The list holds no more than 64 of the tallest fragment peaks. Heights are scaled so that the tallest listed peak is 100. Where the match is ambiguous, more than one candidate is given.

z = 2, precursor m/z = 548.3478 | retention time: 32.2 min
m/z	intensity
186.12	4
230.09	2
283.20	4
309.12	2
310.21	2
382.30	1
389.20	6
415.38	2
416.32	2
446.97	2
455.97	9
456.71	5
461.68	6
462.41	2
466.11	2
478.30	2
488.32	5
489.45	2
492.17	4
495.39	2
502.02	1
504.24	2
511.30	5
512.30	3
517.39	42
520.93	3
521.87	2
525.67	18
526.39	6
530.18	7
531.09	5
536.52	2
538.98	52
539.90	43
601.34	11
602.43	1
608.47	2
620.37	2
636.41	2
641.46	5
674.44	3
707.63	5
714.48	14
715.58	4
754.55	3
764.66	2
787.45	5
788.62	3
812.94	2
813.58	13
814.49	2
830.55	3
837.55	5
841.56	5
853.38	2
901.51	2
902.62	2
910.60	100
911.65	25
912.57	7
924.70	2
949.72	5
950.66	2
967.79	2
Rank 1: [Carbamidomethyl]-KPVILVGGGAK
Probability: 60%
Alternative assignments: K[Carbamidomethyl]PVILVGGGAK, 30%
Protein: 3D-(3,5/4)-trihydroxycyclohexane-1,2-dione hydrolase (iolD, P42415) | Protein's organism: Bacillus subtilis | Neutral mass: 1094.681 Da
Fragment matches (first sequence): 910.60 = y(10), 538.98 = p-18^2, 911.65 = y(10) isotope, 714.48 = y(8), 813.58 = y(9), 601.34 = y(7), 455.97 = y(10)^2, 389.20 = y(5), 488.32 = y(6), 949.72 = b(10), 707.63 = b(6), 283.20 = b(2), 715.58 = y(8) isotope, 186.12 = b(1), 608.47 = b(5), 764.66 = b(7), 814.49 = y(9) isotope, 495.39 = b(4), 489.45 = y(6) isotope, 950.66 = b(10) isotope, 602.43 = y(7) isotope

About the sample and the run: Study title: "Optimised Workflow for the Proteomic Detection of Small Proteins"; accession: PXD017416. Taxon: Bacillus subtilis subsp. subtilis str. 168. The proteins underwent trypsin digestion. Spectra were acquired by CID fragmentation. Fragment tolerance: 0.5 m/z.